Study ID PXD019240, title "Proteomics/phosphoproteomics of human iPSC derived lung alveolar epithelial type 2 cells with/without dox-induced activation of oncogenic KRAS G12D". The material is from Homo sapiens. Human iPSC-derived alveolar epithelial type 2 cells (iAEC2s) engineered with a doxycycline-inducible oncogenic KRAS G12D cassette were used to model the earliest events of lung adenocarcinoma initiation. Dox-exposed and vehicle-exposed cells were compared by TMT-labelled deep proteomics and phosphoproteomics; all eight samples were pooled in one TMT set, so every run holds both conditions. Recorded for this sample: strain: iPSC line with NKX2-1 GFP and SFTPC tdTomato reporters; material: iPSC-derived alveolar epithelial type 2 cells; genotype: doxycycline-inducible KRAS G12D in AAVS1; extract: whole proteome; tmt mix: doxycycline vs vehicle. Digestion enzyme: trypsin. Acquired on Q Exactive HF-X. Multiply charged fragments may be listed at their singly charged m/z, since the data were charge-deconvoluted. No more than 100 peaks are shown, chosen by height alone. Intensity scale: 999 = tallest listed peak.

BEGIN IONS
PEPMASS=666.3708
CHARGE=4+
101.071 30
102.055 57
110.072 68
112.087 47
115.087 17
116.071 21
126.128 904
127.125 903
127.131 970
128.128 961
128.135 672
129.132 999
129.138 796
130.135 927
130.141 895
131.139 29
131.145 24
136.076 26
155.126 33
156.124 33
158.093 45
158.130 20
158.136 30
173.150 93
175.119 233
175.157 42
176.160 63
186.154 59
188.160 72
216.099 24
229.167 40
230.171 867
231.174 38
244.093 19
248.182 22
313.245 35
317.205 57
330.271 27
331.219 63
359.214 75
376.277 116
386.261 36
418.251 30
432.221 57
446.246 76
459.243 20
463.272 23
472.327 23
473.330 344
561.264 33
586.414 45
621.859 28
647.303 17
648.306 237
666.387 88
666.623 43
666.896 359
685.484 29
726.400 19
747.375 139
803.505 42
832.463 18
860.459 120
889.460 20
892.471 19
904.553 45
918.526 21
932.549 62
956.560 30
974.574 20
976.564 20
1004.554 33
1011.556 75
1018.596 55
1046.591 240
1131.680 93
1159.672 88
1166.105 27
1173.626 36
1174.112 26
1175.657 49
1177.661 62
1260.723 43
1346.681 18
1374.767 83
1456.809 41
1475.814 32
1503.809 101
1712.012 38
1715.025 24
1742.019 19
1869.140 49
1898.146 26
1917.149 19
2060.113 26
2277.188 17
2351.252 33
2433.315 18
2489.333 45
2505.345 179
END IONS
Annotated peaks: 101.07 is imm(Q); 102.06 is imm(E); 112.09 is imm(R-NH3); 126.13 is tag reporter; 127.13 is tag reporter; 127.13 is tag reporter; 128.13 is tag reporter; 128.14 is tag reporter; 129.13 is tag reporter; 129.14 is tag reporter; 130.14 is tag reporter; 130.14 is tag reporter; 131.14 is tag reporter; 131.15 is tag reporter; 158.09 is y1-NH3; 175.12 is y1; 230.17 is tag ion; 231.17 is tag ion isotope; 317.21 is b1; 418.25 is a2; 432.22 is y3; 446.25 is b2; 561.26 is y4; 621.86 is b7-H2O^2+; 803.51 is b3; 904.55 is a4; 918.53 is y5; 932.55 is b4; 1018.60 is a5; 1046.59 is b5; 1131.68 is a6; 1159.67 is b6; 1260.72 is b7; 1374.77 is b8; 1475.81 is a9; 1503.81 is b9
Likeliest peptide: [TMT6plex]-SEK[TMT6plex]ENLTNELQK[TMT6plex]EQER [almost certain]
Mods: a TMT 6/10/11-plex tag on the N-terminus, a TMT 6/10/11-plex tag on K3 and a TMT 6/10/11-plex tag on K12
Chemical formula: C104[13C]12H195N28[15N]3O39
Error: -0.0 ppm
Share of listed intensity explained: 75%
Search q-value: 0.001
Protein: Centromere protein F (CENPF, P49454)
Measured neutral mass: 2661.454 Da
Residues the ladder does not order: L10-Q11, Q14-E15